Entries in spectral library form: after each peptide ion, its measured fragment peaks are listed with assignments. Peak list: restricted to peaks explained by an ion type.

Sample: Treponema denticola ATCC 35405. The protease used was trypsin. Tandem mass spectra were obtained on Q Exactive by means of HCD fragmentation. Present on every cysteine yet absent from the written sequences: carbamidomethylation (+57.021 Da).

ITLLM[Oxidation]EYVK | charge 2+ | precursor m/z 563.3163
129.102 (0.334) <y1-H2O>;
130.086 (0.201) <y1-NH3>;
136.076 (0.276) <Imm-Y>;
147.113 (0.344) <y1>;
187.144 (1.000) <a2>;
197.129 (0.434) <b2-H2O>;
199.181 (0.169) <int LL-CO>;
215.139 (0.425) <b2>;
227.176 (0.071) <int LL>;
235.144 (0.068) <int YV-CO>;
246.181 (0.176) <y2>;
261.127 (0.147) <int LM[Oxidation]>;
263.140 (0.039) <int YV>;
277.086 (0.231) <int M[Oxidation]E>;
293.114 (0.072) <int EY>;
310.213 (0.186) <b3-H2O>;
328.223 (0.094) <b3>;
374.212 (0.047) <int LLM[Oxidation]>;
390.170 (0.201) <int LM[Oxidation]E>;
409.245 (0.274) <y3>;
422.140 (0.037) <int M[Oxidation]EY-H2O>;
440.150 (0.256) <int M[Oxidation]EY>;
503.255 (0.084) <int LLM[Oxidation]E>;
520.278 (0.053) <y4-H2O>;
538.288 (0.161) <y4>;
539.219 (0.043) <int M[Oxidation]EYV>;
553.235 (0.106) <int LM[Oxidation]EY>;
621.325 (0.276) <y5-CH4SO>;
685.323 (0.258) <y5>;
734.410 (0.356) <y6-CH4SO>;
798.407 (0.271) <y6>;
847.494 (0.319) <y7-CH4SO>;
911.497 (0.116) <y7>;
948.541 (0.212) <y8-CH4SO>;
1012.540 (0.082) <y8>
ID confidence: 99%

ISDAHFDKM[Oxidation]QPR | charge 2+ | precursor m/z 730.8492
158.092 (0.080) <y1-NH3>;
173.128 (0.103) <a2>;
175.119 (0.523) <y1>;
201.123 (0.079) <b2>;
255.145 (0.106) <y2-NH3>;
272.172 (0.221) <y2>;
298.139 (0.123) <b3-H2O>;
316.148 (0.187) <b3>;
324.129 (0.080) <int DAH>;
356.171 (0.077) <int AHF>;
400.229 (0.163) <y3>;
411.160 (0.159) <int SDAH>;
471.198 (0.072) <int DAHF>;
483.268 (0.190) <y4-CH4SO>;
496.252 (0.341) <a5>;
505.761 (0.468) <y8-CH4SO^2>;
524.246 (0.266) <b5>;
537.761 (0.127) <y8^2>;
541.279 (0.245) <y9-CH4SO^2>;
547.262 (0.078) <y4>;
573.278 (0.104) <y9^2>;
611.363 (0.557) <y5-CH4SO>;
642.309 (0.312) <y11-CH4SO^2>;
671.315 (0.072) <b6>;
674.309 (0.089) <y11^2>;
675.360 (0.192) <y5>;
698.851 (0.368) <prec-CH4SO^2>;
726.390 (0.545) <y6-CH4SO>;
790.385 (0.192) <y6>;
873.457 (1.000) <y7-CH4SO>;
937.455 (0.298) <y7>;
1010.513 (0.238) <y8-CH4SO>;
1283.617 (0.073) <y11-CH4SO>
ID confidence: 99%

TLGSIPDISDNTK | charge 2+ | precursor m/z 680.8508
129.102 (0.276) <y1-H2O>;
130.087 (0.107) <y1-NH3>;
147.113 (0.208) <y1>;
187.144 (1.000) <a2>;
197.129 (0.117) <b2-H2O>;
215.139 (0.644) <b2>;
240.134 (0.113) <int LGS-H2O>;
248.161 (0.058) <y2>;
254.150 (0.059) <b3-H2O>;
258.145 (0.068) <int LGS>;
272.161 (0.110) <b3>;
326.172 (0.076) <int IPD>;
341.182 (0.237) <b4-H2O>;
359.194 (0.082) <b4>;
362.203 (0.144) <y3>;
477.231 (0.078) <y4>;
528.232 (0.085) <int PDISD>;
564.262 (0.176) <y5>;
677.348 (0.165) <y6>;
792.373 (0.064) <y7>;
871.415 (0.057) <y8-H2O>;
872.400 (0.066) <y8-NH3>;
889.427 (0.435) <y8>;
1146.568 (0.060) <y11>
ID confidence: 99%

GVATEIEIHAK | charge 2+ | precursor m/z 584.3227
129.102 (1.000) <a2>;
130.086 (0.066) <y1-NH3>;
145.097 (0.101) <int AT-CO>;
147.113 (0.075) <y1>;
155.082 (0.095) <int AT-H2O>;
157.097 (0.497) <b2>;
173.092 (0.113) <int AT>;
181.110 (0.044) <int HA-CO>;
201.124 (0.027) <y2-NH3>;
203.103 (0.086) <int TE-CO>;
209.104 (0.216) <int HA>;
213.087 (0.045) <int TE-H2O>;
215.139 (0.048) <int EI-CO>;
218.150 (0.121) <y2>;
228.134 (0.122) <b3>;
231.098 (0.114) <int TE>;
243.134 (0.057) <int EI>;
251.150 (0.083) <int IH>;
284.125 (0.081) <int ATE-H2O>;
302.134 (0.043) <int ATE>;
311.170 (0.039) <b4-H2O>;
322.188 (0.059) <int IHA>;
337.198 (0.044) <y3-H2O>;
344.182 (0.039) <int TEI>;
354.169 (0.028) <int EIE-H2O>;
355.209 (0.423) <y3>;
362.183 (0.041) <int EIH-H2O>;
372.178 (0.054) <int EIE>;
380.193 (0.097) <int EIH>;
411.232 (0.036) <y7-H2O^2>;
451.230 (0.047) <int EIHA>;
468.293 (0.178) <y4>;
473.224 (0.057) <int TEIE>;
493.278 (0.051) <int IEIH>;
579.326 (0.041) <y5-H2O>;
597.336 (0.165) <y5>;
710.420 (0.233) <y6>;
821.450 (0.045) <y7-H2O>;
839.462 (0.105) <y7>;
940.510 (0.091) <y8>;
1011.546 (0.095) <y9>
ID confidence: 99%